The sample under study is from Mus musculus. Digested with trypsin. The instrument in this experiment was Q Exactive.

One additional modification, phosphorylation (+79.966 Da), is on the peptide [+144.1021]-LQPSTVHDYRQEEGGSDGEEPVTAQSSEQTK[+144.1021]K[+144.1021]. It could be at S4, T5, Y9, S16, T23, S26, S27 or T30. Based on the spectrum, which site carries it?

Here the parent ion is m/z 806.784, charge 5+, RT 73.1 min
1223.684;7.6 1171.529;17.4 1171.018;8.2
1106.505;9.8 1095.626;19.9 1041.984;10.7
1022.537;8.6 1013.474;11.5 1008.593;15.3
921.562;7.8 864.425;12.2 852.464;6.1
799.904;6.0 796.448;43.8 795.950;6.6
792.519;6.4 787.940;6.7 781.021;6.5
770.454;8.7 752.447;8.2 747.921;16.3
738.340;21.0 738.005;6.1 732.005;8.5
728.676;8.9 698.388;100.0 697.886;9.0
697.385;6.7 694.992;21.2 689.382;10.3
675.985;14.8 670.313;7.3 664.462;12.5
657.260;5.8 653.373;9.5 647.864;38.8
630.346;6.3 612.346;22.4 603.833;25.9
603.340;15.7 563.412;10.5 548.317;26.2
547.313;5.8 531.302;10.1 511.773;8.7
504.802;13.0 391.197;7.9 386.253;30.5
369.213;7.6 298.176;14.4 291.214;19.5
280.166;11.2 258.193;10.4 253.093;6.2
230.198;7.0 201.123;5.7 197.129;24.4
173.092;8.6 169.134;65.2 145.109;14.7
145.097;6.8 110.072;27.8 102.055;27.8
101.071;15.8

Placement on S16 fits b(12)²⁺ at 799.904 and b(13)²⁺ at 864.425; placement on Y9 does not. The signal assigned to y(10)²⁺ at 698.388, y(11)²⁺ at 747.921 and y(12)²⁺ at 796.448 is compatible with S16 and not with T23. Agreement with y(9)²⁺ at 647.864, y(10)²⁺ at 698.388 and y(12)²⁺ at 796.448 is found for S16 but not for S26. [+144.1021]-LQPSTVHDYRQEEGGS[+79.9663]DGEEPVTAQSSEQTK[+144.1021]K[+144.1021], with S16 as the site.

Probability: 99%
Assigned peaks: 101.071 = Q immonium, 102.055 = E immonium, 110.072 = H immonium, 145.097 = internal-TA-CO, 145.109 = cleaved tag, 169.134 = internal-PV-CO, 173.092 = internal-TA, 197.129 = internal-PV, 201.123 = internal-TV, 230.198 = a(1), 253.093 = internal-HD, 258.193 = b(1), 280.166 = internal-PVT-H2O, 291.214 = y(1), 298.176 = internal-PVT, 369.213 = internal-PVTA, 386.253 = b(2), 504.802 = y(6)²⁺, 511.773 = b(8)²⁺, 531.302 = y(12)³⁺, 548.317 = y(7)²⁺, 563.412 = y(2), 603.340 = y(8)-H2O²⁺, 603.833 = y(8)-NH3²⁺, 612.346 = y(8)²⁺, 647.864 = y(9)²⁺, 653.373 = b(5)-H2O, 664.462 = y(3), 689.382 = y(10)-H2O²⁺, 698.388 = y(10)²⁺, 747.921 = y(11)²⁺, 752.447 = b(6)-H2O, 770.454 = b(6), 787.940 = y(12)-NH3²⁺, 792.519 = y(4), 796.448 = y(12)²⁺, 799.904 = b(12)²⁺, 852.464 = y(13)-NH3²⁺, 864.425 = b(13)²⁺, 921.562 = y(5), 1008.593 = y(6), 1013.474 = b(17)-H3PO4²⁺, 1022.537 = b(8), 1041.984 = b(18)-H3PO4²⁺, 1095.626 = y(7), 1106.505 = b(19)-H3PO4²⁺, 1171.018 = b(20)-H3PO4²⁺, 1171.529 = b(20)-H3PO4²⁺ M+1, 1223.684 = y(8)